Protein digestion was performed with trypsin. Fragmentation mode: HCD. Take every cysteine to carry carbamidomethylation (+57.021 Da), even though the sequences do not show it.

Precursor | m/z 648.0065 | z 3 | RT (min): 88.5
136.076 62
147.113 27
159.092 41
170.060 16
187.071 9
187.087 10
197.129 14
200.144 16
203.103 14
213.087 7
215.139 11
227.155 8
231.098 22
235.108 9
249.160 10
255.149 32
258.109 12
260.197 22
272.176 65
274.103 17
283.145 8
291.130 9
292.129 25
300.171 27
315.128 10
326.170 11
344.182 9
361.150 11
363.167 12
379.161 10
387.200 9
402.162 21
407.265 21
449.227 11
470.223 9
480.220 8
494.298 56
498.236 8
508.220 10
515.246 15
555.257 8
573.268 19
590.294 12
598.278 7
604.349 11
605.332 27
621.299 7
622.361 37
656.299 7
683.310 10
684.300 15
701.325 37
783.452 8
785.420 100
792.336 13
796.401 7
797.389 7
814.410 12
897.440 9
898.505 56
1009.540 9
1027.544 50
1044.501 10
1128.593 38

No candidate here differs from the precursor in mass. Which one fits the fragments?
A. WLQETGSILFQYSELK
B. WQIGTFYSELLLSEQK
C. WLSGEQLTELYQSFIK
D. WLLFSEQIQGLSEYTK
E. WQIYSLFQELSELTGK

Pick C, WLSGEQLTELYQSFIK.

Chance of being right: 99%
Fragment ions: 136.076 -> imm(Y), 147.113 -> y1, 159.092 -> imm(W), 187.071 -> GE internal, 197.129 -> LT-H2O internal, 203.103 -> TE-CO internal, 213.087 -> TE-H2O internal, 215.139 -> LT internal, 231.098 -> TE internal, 235.108 -> SF internal, 258.109 -> EQ internal, 260.197 -> y2, 272.176 -> a2, 274.103 -> SGE internal, 292.129 -> YQ internal, 300.171 -> b2, 315.128 -> GEQ internal, 326.170 -> LTE-H2O internal, 344.182 -> LTE internal, 361.150 -> YQS-H2O internal, 363.167 -> QSF internal, 379.161 -> YQS internal, 387.200 -> b3, 402.162 -> SGEQ internal, 407.265 -> y3, 494.298 -> y4, 555.257 -> b5-H2O, 573.268 -> b5, 604.349 -> y5-H2O, 605.332 -> y5-NH3, 622.361 -> y5, 683.310 -> b6-H2O, 684.300 -> b6-NH3, 701.325 -> b6, 785.420 -> y6, 796.401 -> b7-H2O, 797.389 -> b7-NH3, 814.410 -> b7, 897.440 -> b8-H2O, 898.505 -> y7, 1009.540 -> y8-H2O, 1027.544 -> y8, 1044.501 -> b9, 1128.593 -> y9